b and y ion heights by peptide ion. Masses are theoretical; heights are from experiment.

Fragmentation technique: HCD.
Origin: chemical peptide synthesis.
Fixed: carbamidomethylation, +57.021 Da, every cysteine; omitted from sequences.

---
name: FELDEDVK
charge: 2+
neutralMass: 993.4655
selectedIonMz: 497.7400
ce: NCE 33
productMz: [147.1128, 246.1812, 277.1183, 361.2082, 390.2024, 490.2508, 505.2293, 605.2777, 718.3618, 847.4044]
rel: [31, 54, 53, 15, 2, 25, 1, 32, 100, 38]
assignment: ["y1", "y2", "b2", "y3", "b3", "y4", "b4", "y5", "y6", "y7"]

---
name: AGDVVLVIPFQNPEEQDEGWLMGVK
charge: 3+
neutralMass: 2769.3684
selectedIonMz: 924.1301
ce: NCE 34
productMz: [129.0659, 147.1128, 244.0928, 246.1812, 303.2027, 343.1612, 434.2432, 442.2296, 547.3272, 555.3137, 654.3821, 733.4066, 759.3506, 767.4662, 790.4280, 919.4706, 1002.4620, 1034.4976, 1059.0040, 1162.5562, 1291.5988, 1420.6414, 1517.6941, 1631.7369]
rel: [7, 32, 70, 10, 51, 78, 58, 58, 49, 96, 52, 12, 28, 8, 42, 41, 22, 34, 10, 24, 39, 17, 100, 26]
assignment: ["b2", "y1", "b3", "y2", "y3", "b4", "y4", "b5", "y5", "b6", "b7", "y6", "y13++", "b8", "y7", "y8", "y17++", "y9", "y18++", "y10", "y11", "y12", "y13", "y14"]

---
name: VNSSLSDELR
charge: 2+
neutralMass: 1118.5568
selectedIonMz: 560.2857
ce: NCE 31
productMz: [175.1190, 214.1186, 288.2030, 388.1827, 417.2456, 532.2725, 619.3046, 732.3887, 819.4207, 906.4527, 1020.4956]
rel: [100, 42, 15, 7, 29, 6, 29, 17, 9, 28, 3]
assignment: ["y1", "b2", "y2", "b4", "y3", "y4", "y5", "y6", "y7", "y8", "y9"]

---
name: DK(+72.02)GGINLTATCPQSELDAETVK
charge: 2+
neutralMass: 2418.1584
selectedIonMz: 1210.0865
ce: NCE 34
productMz: [147.1128, 316.1503, 373.1718, 430.1932, 543.2773, 547.3086, 662.3356, 775.4196, 991.4942, 1216.6056]
rel: [37, 43, 43, 28, 39, 26, 28, 30, 38, 100]
assignment: ["y1", "b2", "b3", "b4", "b5", "y5", "y6", "y7", "y9", "y11"]

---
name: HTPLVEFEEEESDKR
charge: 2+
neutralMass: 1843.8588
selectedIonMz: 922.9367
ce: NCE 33
productMz: [175.1190, 239.1139, 303.2139, 505.2729, 803.8834, 892.4007, 1021.4432, 1168.5117, 1297.5543, 1606.7595]
rel: [37, 100, 58, 7, 13, 8, 9, 16, 21, 72]
assignment: ["y1", "b2", "y2", "y4", "y13++", "y7", "y8", "y9", "y10", "y13"]

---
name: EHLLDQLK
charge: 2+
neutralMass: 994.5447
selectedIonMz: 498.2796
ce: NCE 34
productMz: [147.1128, 260.1969, 267.1088, 380.1928, 388.2554, 433.7584, 493.2769, 503.2824, 608.3038, 616.3665, 729.4505, 736.3624]
rel: [66, 28, 93, 37, 21, 37, 4, 32, 14, 64, 100, 16]
assignment: ["y1", "y2", "b2", "b3", "y3", "y7++", "b4", "y4", "b5", "y5", "y6", "b6"]

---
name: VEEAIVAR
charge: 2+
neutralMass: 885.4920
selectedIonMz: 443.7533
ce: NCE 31
productMz: [175.1190, 229.1183, 229.6579, 246.1561, 265.1765, 345.2245, 358.1609, 394.2191, 429.1980, 458.3085, 529.3456, 542.2820, 658.3882, 787.4308]
rel: [16, 56, 1, 14, 1, 27, 8, 1, 7, 22, 38, 1, 100, 40]
assignment: ["y1", "b2", "y4++", "y2", "y5++", "y3", "b3", "y7++", "b4", "y4", "y5", "b5", "y6", "y7"]

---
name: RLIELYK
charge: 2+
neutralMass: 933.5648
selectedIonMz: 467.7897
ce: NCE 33
productMz: [147.1128, 256.6632, 270.1924, 310.1761, 383.2765, 423.2602, 512.3191, 552.3028, 625.4032, 665.3868, 778.4709, 788.4665]
rel: [48, 2, 2, 26, 9, 5, 100, 1, 84, 2, 1, 38]
assignment: ["y1", "b4++", "b2", "y2", "b3", "y3", "b4", "y4", "b5", "y5", "y6", "b6"]

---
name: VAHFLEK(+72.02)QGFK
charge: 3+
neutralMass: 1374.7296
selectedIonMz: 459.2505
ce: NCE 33
productMz: [147.1128, 171.1128, 294.1812, 308.1717, 340.1923, 351.2027, 455.2401, 461.2556, 479.2613, 568.3242, 603.3193, 615.3193, 679.3774, 697.3668, 808.4199, 921.5040, 1068.5724]
rel: [100, 14, 27, 78, 8, 82, 42, 29, 29, 38, 23, 11, 40, 28, 14, 12, 26]
assignment: ["y1", "b2", "y2", "b3", "y5++", "y3", "b4", "y7++", "y4", "b5", "y9++", "b10++", "y5", "b6", "y6", "y7", "y8"]

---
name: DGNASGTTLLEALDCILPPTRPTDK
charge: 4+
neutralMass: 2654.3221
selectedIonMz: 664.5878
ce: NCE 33
productMz: [147.1128, 173.0557, 262.1397, 287.0986, 342.1977, 358.1357, 407.7245, 445.1678, 456.2509, 460.2402, 502.1892, 512.7929, 569.3350, 603.2369, 616.3413, 649.3503, 704.2845, 706.8638, 717.3890, 763.4058, 798.9243, 814.4418, 817.3687, 863.4456, 911.4945, 919.9877, 930.4527, 976.5297, 1024.5786, 1027.0536, 1059.4952, 1130.5323, 1137.6626, 1297.6932, 1412.7202, 1525.8043, 1596.8414]
rel: [2, 3, 1, 11, 1, 6, 4, 2, 34, 4, 1, 5, 1, 1, 1, 5, 3, 7, 1, 4, 8, 15, 4, 7, 100, 6, 2, 1, 19, 1, 2, 2, 4, 3, 3, 1, 1]
assignment: ["y1", "b2", "y2", "b3", "y9+++", "b4", "y7++", "b5", "y8++", "y4", "b6", "y9++", "y10++", "b7", "y5", "y11++", "b8", "y12++", "y6", "y13++", "y14++", "y7", "b9", "y15++", "y8", "y16++", "b10", "y17++", "y9", "y18++", "b11", "b12", "y10", "y11", "y12", "y13", "y14"]

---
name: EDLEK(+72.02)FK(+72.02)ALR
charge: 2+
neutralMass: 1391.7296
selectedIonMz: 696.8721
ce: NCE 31
productMz: [175.1190, 245.0768, 288.2030, 344.1634, 353.7159, 358.1609, 359.2401, 453.7740, 518.2953, 559.3562, 574.8373, 632.3508, 687.3196, 706.4246, 834.3880, 906.5407, 1035.5834, 1148.6674]
rel: [99, 53, 38, 27, 4, 23, 50, 23, 5, 46, 3, 2, 6, 100, 6, 65, 38, 17]
assignment: ["y1", "b2", "y2", "b5++", "y5++", "b3", "y3", "y6++", "y7++", "y4", "y8++", "y9++", "b5", "y5", "b6", "y6", "y7", "y8"]

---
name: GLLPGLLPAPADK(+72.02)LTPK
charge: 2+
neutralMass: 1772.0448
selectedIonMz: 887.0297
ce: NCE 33
productMz: [147.1128, 171.1128, 244.1656, 284.1969, 345.2133, 381.2496, 438.2711, 458.2973, 471.2687, 551.3552, 555.3137, 611.8557, 658.4134, 664.4392, 745.4349, 773.4404, 801.9769, 844.4775, 941.5302, 1012.5673, 1109.6201, 1222.7042, 1335.7882, 1392.8097, 1489.8624]
rel: [2, 6, 6, 6, 2, 19, 11, 1, 3, 19, 2, 2, 8, 5, 4, 2, 1, 2, 21, 5, 100, 14, 1, 3, 10]
assignment: ["y1", "b2", "y2", "b3", "y3", "b4", "b5", "y4", "y8++", "b6", "y10++", "y11++", "y5", "b7", "y14++", "y6", "y15++", "y7", "y8", "y9", "y10", "y11", "y12", "y13", "y14"]

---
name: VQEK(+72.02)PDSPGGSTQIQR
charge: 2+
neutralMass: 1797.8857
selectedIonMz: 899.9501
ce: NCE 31
productMz: [175.1190, 228.1343, 303.1775, 357.1768, 416.2616, 472.2514, 515.7675, 544.3202, 557.2930, 621.8073, 645.3679, 721.8654, 732.3999, 769.3727, 789.4213, 846.4428, 856.4047, 943.4955, 1030.5276, 1145.5546, 1242.6073, 1255.5801, 1442.7234, 1571.7660]
rel: [9, 47, 7, 31, 4, 6, 1, 1, 15, 8, 1, 10, 2, 1, 4, 6, 2, 39, 28, 5, 100, 1, 6, 5]
assignment: ["y1", "b2", "y2", "b3", "y3", "y9++", "y10++", "y4", "b4", "y12++", "y5", "y13++", "y6", "b6", "y7", "y8", "b7", "y9", "y10", "y11", "y12", "b12", "y13", "y14"]